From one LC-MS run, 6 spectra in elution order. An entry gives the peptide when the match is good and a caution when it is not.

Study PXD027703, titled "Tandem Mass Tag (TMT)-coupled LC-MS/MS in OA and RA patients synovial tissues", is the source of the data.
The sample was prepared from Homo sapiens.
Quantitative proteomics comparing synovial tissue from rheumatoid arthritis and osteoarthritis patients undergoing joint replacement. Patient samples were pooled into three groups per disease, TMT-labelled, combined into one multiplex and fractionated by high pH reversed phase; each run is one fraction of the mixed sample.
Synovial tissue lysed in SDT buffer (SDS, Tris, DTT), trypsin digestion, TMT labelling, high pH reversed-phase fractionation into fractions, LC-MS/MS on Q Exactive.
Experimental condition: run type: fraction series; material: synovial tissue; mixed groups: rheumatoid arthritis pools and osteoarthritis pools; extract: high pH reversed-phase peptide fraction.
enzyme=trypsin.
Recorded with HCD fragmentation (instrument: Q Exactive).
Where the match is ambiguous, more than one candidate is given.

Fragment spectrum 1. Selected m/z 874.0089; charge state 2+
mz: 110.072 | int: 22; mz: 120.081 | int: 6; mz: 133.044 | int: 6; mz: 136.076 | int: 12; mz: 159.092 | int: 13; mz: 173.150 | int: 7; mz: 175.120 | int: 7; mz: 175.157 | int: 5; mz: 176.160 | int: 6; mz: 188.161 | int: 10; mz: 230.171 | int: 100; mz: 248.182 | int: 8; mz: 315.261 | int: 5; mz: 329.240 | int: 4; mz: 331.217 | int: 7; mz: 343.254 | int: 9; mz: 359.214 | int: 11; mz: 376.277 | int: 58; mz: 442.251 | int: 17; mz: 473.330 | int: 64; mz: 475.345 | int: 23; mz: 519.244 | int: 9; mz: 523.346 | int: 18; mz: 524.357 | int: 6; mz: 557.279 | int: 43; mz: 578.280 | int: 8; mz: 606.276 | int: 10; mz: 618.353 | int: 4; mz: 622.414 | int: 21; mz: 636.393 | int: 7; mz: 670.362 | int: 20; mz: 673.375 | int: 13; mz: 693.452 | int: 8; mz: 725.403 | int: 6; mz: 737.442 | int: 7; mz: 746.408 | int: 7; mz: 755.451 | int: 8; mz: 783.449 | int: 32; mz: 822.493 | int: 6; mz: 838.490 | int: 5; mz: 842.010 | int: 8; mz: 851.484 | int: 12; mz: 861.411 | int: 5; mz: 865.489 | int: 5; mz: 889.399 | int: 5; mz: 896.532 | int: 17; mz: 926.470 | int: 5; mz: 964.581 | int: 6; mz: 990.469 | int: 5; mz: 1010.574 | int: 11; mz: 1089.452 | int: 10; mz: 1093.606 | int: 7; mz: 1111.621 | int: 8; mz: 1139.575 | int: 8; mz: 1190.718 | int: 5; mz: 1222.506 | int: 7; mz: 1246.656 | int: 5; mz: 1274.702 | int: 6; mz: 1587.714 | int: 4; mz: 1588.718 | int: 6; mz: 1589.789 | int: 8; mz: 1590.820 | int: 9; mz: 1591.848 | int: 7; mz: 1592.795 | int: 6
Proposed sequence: [TMT6plex]-PDDLLINTYPK[TMT6plex]
ID confidence: 0.99
Close rivals: n/a
Order taken from the database: P1-D2
Labelled peaks:
mz,ion
376.277,y1+
473.330,y2+
636.393,y3+
737.442,y4+
851.484,y5+
442.251,b2+
557.279,b3+
670.362,b4+
783.449,b5+
896.532,b6+
1010.574,b7+
1111.621,b8+
1093.606,b8-H2O+
755.451,a5+
865.489,parent-NH3++
136.076,Imm-Y
230.171,whole tag

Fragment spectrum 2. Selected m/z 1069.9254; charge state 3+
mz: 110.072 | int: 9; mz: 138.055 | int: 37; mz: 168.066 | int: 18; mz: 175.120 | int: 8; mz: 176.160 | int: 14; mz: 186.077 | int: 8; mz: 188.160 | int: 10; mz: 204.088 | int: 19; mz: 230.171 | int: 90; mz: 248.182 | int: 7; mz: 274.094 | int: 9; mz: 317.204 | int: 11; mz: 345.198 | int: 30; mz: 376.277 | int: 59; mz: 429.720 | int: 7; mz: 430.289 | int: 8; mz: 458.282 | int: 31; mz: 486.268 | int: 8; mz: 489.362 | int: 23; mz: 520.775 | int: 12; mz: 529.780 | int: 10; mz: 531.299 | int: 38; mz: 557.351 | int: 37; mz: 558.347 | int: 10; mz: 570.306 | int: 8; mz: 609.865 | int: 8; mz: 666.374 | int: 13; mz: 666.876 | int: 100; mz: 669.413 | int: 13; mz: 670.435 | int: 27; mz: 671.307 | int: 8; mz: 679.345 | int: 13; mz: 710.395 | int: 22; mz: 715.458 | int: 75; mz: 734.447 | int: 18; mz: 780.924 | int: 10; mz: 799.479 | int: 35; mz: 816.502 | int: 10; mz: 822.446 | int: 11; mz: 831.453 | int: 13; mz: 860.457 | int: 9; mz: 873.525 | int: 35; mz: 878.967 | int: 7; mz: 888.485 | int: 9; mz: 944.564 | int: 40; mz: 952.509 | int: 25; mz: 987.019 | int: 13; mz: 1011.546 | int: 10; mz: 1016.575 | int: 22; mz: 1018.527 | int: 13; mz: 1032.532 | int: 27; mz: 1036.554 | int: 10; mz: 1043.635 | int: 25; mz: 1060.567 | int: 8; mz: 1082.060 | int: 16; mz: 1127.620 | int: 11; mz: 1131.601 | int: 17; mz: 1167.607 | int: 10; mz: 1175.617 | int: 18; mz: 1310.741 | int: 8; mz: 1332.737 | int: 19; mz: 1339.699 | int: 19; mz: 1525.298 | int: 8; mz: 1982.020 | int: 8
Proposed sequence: [TMT6plex]-SVDVTEK[TMT6plex]DPMTLEC[Carbamidomethyl]VVAGTPELK[TMT6plex] picked at isotope +2
ID confidence: 0.99
Close rivals: n/a
Order taken from the database: V2-D3, V4-E6, K7-D8, P9-M10, L12-E13, P20-E21
Labelled peaks:
mz,ion
376.277,y1+
489.362,y2+
715.458,y4+
816.502,y5+
873.525,y6+
944.564,y7+
1043.635,y8+
317.204,b1+
531.299,b3+
860.457,b6+
1332.737,b8+
666.876,b8++
780.924,b10++
831.453,b11++
952.509,b13++
1032.532,b14++
1082.060,b15++
1131.601,b16++
799.479,y5-NH3+
822.446,b11-H2O++
230.171,whole tag

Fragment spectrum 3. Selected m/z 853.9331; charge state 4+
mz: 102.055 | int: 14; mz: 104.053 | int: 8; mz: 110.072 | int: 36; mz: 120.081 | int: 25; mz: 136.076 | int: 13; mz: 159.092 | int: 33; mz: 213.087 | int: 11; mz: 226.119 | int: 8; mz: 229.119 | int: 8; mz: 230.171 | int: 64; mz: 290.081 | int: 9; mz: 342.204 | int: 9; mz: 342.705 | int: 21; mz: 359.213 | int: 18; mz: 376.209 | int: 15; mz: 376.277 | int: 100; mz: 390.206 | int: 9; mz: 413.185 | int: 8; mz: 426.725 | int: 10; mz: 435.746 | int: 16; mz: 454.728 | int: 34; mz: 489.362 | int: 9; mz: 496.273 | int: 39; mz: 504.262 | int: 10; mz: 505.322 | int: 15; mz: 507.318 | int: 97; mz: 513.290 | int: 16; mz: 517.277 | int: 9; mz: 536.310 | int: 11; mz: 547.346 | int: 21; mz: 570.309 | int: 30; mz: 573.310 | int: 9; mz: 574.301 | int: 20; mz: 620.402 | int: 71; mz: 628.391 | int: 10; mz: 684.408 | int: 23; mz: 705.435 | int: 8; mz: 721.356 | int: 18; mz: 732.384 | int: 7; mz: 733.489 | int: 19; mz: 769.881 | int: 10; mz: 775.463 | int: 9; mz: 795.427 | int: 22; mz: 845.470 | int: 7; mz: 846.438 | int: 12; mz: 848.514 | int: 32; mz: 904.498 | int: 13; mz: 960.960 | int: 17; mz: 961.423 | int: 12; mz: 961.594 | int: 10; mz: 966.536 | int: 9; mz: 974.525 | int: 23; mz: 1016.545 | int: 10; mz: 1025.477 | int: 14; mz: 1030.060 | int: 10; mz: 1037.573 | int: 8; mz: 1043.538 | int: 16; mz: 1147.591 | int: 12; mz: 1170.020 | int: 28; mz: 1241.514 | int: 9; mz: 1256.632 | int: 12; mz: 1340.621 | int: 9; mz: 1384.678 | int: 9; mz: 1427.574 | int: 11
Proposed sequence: [TMT6plex]-GPEGPQGPP[Oxidation]GHQGPP[Oxidation]GPDEC[Carbamidomethyl]EILDIIMK[TMT6plex]
ID confidence: 0.65
Close rivals: n/a
Labelled peaks:
mz,ion
376.277,y1+
507.318,y2+
620.402,y3+
733.489,y4+
848.514,y5+
961.594,y6+
1147.591,y18++
513.290,b3+
570.309,b4+
795.427,b6+
1256.632,b11+
1384.678,b12+
721.356,b13++
769.881,b14++
960.960,b18++
1025.477,b19++
1170.020,b21++
1340.621,b24++
213.087,PD internal
226.119,PQ internal
229.119,LD internal
290.081,EC[Carbamidomethyl] internal
342.204,ILD internal
102.055,Imm-E
104.053,Imm-M
110.072,Imm-H
230.171,whole tag

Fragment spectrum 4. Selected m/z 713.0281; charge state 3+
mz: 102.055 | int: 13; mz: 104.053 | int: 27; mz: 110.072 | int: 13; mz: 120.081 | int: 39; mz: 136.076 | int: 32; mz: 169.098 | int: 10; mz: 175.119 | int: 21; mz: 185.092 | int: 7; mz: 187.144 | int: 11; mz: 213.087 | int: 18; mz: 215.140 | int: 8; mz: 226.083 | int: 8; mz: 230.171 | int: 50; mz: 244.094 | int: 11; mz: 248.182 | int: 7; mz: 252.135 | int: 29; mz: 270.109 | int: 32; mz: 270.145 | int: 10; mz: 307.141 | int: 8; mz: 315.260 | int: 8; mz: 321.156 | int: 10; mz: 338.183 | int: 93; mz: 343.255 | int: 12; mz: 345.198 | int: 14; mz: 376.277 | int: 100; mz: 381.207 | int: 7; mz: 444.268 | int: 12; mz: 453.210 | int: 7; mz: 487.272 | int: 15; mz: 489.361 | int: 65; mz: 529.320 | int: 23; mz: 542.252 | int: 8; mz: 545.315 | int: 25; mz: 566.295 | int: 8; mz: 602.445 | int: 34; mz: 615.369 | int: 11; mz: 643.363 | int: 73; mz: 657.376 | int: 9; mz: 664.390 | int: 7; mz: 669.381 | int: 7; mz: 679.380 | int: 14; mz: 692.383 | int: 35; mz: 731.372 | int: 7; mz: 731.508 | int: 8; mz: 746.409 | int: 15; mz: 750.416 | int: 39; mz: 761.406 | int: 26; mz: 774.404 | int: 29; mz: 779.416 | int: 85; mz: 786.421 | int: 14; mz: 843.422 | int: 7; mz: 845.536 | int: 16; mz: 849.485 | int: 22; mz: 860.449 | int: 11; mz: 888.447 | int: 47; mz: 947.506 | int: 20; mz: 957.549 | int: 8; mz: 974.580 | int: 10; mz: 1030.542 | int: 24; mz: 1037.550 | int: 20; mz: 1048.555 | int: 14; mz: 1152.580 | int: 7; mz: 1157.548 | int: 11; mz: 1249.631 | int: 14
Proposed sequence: [TMT6plex]-IGENMNPDGMVALLDYR
ID confidence: 0.99
Close rivals: n/a
Order taken from the database: G2-E3
Labelled peaks:
mz,ion
175.119,y1+
338.183,y2+
453.210,y3+
566.295,y4+
679.380,y5+
750.416,y6+
849.485,y7+
1037.550,y9+
1152.580,y10+
1249.631,y11+
343.255,b1+
529.320,b3+
643.363,b4+
774.404,b5+
888.447,b6+
1157.548,b9+
321.156,y2-NH3+
315.260,a1+
615.369,a4+
746.409,a5+
860.449,a6+
270.109,PDG internal
102.055,Imm-E
104.053,Imm-M
136.076,Imm-Y
230.171,whole tag

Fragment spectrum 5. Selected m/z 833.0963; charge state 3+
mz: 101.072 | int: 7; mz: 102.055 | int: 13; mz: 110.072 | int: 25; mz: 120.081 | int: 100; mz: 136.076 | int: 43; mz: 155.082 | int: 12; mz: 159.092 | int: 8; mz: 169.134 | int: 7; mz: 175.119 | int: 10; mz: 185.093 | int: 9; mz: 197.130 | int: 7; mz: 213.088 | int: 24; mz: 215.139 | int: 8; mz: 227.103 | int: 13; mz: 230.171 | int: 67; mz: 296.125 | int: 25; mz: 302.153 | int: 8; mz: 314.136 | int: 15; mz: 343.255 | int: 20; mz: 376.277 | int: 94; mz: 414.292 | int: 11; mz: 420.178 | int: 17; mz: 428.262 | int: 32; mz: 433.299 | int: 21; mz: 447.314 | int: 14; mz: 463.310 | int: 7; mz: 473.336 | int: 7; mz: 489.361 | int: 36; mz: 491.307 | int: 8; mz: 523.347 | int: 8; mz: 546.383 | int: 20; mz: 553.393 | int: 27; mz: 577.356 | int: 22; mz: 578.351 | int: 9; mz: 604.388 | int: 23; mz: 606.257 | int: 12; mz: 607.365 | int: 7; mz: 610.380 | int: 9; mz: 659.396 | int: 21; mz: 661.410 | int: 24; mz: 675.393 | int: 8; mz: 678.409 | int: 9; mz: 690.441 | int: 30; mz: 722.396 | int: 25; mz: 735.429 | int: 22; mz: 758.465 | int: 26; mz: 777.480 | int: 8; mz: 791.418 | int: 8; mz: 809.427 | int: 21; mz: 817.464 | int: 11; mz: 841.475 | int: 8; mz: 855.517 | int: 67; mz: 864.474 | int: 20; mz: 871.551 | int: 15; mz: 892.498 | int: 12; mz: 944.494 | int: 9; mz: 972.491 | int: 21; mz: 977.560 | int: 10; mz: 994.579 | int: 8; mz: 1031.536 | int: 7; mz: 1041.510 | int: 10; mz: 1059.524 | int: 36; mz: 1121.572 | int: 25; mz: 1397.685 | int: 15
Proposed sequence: [TMT6plex]-LTYDSYSPDTFLEMDLK[TMT6plex] picked at isotope +1
ID confidence: 0.99
Close rivals: n/a
Order taken from the database: T2-Y3, P8-F11
Labelled peaks:
mz,ion
376.277,y1+
489.361,y2+
604.388,y3+
735.429,y4+
864.474,y5+
977.560,y6+
343.255,b1+
607.365,b3+
722.396,b4+
809.427,b5+
972.491,b6+
1059.524,b7+
791.418,b5-H2O+
1041.510,b7-H2O+
944.494,a6+
296.125,PDT-H2O internal
314.136,PDT internal
102.055,Imm-E
120.081,Imm-F
136.076,Imm-Y
230.171,whole tag

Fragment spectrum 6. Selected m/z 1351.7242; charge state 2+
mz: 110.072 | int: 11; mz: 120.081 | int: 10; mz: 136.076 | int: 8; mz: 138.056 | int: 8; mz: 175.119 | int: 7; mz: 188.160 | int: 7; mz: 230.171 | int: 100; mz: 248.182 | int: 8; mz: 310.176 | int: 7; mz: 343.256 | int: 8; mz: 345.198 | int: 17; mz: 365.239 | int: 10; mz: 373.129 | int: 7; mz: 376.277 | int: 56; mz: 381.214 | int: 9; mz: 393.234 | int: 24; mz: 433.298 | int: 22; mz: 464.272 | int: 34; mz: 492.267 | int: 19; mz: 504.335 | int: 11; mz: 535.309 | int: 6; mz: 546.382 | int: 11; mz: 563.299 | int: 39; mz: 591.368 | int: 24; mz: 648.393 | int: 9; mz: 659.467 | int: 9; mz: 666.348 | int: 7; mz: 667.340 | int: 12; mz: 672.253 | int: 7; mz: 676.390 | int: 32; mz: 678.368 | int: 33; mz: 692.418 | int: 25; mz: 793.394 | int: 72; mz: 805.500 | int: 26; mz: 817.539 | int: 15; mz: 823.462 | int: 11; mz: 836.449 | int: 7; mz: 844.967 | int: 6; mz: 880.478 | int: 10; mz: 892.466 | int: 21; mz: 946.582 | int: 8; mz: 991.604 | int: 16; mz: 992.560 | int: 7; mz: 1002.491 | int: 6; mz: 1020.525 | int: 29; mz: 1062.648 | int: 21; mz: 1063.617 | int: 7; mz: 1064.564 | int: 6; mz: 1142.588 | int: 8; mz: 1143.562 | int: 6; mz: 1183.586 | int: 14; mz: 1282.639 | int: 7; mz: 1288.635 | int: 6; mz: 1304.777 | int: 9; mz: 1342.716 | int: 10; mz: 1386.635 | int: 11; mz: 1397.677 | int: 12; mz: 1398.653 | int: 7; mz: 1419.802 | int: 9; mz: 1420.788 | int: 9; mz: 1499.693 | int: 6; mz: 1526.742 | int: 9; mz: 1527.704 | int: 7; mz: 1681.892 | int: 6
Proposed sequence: [TMT6plex]-DFAIFGFDEDLQQEGTLLGK[TMT6plex] picked at isotope +1
ID confidence: 0.90
Close rivals: n/a
Order taken from the database: F7-D8, E9-D10, L11-Q13, G15-T16
Labelled peaks:
mz,ion
376.277,y1+
433.298,y2+
546.382,y3+
659.467,y4+
817.539,y6+
946.582,y7+
345.198,b1+
492.267,b2+
563.299,b3+
676.390,b4+
823.462,b5+
880.478,b6+
1142.588,b8+
1386.635,b10+
464.272,a2+
535.309,a3+
648.393,a4+
1342.716,parent-NH3++
120.081,Imm-F
230.171,whole tag
Probably co-isolated: [TMT6plex]-YAVDDVQYVDEIASVLTSQK[TMT6plex], charge 2, m/z 1351.22; its peaks: y2+ 504.335, y3+ 591.368, b4+ 678.368, y4+ 692.418, b5+ 793.394, y5+ 805.500, b6+ 892.466, y7+ 991.604, b7+ 1020.525, b8+ 1183.586, b10+ 1397.677, y11+ 1419.802